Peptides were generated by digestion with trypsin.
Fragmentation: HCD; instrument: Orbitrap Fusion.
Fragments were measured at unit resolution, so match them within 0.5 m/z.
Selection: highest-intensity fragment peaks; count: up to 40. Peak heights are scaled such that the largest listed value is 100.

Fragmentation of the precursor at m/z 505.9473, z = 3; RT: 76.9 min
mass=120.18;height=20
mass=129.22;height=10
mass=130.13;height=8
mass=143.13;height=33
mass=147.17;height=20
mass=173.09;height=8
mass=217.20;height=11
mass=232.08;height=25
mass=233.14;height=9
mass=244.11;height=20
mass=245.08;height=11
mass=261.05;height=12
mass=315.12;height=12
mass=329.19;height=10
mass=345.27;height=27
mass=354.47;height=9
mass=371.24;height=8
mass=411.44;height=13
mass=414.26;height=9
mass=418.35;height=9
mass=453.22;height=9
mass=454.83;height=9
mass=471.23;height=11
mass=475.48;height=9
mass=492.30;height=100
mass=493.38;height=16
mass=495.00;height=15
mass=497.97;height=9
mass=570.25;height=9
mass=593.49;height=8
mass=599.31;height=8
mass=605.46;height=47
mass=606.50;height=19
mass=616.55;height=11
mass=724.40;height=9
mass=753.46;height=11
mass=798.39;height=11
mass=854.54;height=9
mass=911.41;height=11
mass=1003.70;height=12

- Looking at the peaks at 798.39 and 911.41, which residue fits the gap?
  Gap: 113.02 | Match: leucine or isoleucine (L/I) | Residue mass: 113.08

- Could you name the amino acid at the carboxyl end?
  That is arginine (R).

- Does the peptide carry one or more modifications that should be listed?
  None.

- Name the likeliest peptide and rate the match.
  AVDGAVGGGNLLFLGR (firm, 99%)

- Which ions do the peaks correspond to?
  120.18 F immonium | 143.13 a2 | 232.08 y2 | 345.27 y3 | 414.26 b5 | 492.30 y4 | 493.38 y4 isotope | 570.25 b7 | 599.31 a8 | 605.46 y5 | 606.50 y5 isotope | 798.39 b10 | 911.41 b11 | 1003.70 y10

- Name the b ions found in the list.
  b5, b7, b10 and b11.

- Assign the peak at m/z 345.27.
  Assignment for m/z 345.27: y3, i.e. the last 3 residues (LGR), charge 1+.

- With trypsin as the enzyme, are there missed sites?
  No.